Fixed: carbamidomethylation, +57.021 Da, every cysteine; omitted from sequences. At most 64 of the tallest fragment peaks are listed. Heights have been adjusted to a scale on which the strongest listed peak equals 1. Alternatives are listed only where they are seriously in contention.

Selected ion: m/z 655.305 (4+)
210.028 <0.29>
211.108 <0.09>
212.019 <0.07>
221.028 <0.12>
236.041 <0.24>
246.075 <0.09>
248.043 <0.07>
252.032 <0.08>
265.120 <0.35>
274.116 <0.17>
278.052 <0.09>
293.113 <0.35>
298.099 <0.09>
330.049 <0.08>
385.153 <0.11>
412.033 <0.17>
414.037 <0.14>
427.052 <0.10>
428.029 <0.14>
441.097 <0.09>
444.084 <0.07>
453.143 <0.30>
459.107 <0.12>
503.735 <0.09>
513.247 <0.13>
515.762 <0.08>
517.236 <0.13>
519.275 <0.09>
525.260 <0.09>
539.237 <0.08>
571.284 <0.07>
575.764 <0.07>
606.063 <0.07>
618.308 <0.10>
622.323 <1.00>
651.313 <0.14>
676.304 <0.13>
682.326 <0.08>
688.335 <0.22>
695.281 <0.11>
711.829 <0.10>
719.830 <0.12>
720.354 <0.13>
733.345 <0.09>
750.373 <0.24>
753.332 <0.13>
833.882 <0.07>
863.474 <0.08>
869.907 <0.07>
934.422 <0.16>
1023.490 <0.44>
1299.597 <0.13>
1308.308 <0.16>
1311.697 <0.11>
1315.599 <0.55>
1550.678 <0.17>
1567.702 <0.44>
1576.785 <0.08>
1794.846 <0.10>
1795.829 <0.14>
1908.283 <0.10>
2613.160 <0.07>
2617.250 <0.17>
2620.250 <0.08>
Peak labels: 753.33 is y6, 676.30 is b12^2, 719.83 is b13^2 +S, 1567.70 is b14 +E, 833.88 is b15^2 +V, 1794.85 is b16 +Q, 934.42 is y8-H2O, 517.24 is b4-NH3, 1550.68 is b14-NH3
Candidates:
1) KEFERFPGDTGSSEVQAACM[+15.9949]TVR - 90%
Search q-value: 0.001
Source protein: Small ribosomal subunit protein uS15m (MRPS28, P21771)
Position in protein: 162-184

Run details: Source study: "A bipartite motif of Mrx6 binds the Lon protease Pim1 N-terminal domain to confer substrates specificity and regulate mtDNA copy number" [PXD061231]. Organism(s): Saccharomyces cerevisiae. The sample: material: mitochondria. Digestion was done with trypsin. Instrument: impact II. Fragment peaks have been charge-reduced to 1+ wherever their charge could be determined.